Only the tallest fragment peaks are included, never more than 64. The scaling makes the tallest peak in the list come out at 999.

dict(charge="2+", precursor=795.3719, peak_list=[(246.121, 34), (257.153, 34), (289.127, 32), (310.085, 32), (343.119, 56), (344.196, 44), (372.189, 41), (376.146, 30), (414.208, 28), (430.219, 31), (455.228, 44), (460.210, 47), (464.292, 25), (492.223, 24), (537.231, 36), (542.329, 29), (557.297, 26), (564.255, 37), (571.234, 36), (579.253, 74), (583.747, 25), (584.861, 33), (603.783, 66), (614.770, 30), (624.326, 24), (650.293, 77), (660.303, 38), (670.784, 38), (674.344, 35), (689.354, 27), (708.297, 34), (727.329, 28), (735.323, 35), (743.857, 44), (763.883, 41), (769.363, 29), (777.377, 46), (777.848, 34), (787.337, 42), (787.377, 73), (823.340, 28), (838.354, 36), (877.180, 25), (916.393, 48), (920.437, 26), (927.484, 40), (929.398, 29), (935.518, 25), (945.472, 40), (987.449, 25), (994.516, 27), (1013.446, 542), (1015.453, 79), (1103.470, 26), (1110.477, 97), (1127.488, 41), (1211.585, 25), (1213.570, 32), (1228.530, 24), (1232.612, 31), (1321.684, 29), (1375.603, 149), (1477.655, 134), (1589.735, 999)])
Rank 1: ITFTNPEHASDAMR
Reliability: high
Alternative assignments: n/a
Mass error: -0.7 ppm
Share of listed intensity explained: 52%
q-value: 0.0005
Protein: RNA-binding protein 3 (Rbm3, O89086)
Residues: 52-65
Protein's organism: Mus musculus
Observed mass: 1588.729 Da
Peptide ends: one end was not made by the enzyme
Residues the ladder does not order: I1-T2, E7-H8, D11-R14
What each peak is: b3-H2O+ (344.196) | y4+ (492.223) | y10++ (564.255) | y5+ (579.253) | y11++ (614.770) | y6+ (650.293) | b6+ (674.344) | y8+ (916.393) | y9+ (1013.446) | y10+ (1127.488) | y11+ (1228.530) | y12+ (1375.603) | precursor+ (1589.735)

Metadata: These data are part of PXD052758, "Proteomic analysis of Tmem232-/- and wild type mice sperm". In terms of species, the sample is from Mus musculus. Sample details: material: sperm from caudal epididymis; time: 8 weeks old; multiplexed genotypes: Tmem232 knockout and wild type. Protein cleavage by trypsin. These spectra were measured on timsTOF Pro. Fragment peaks have been charge-reduced to 1+ wherever their charge could be determined.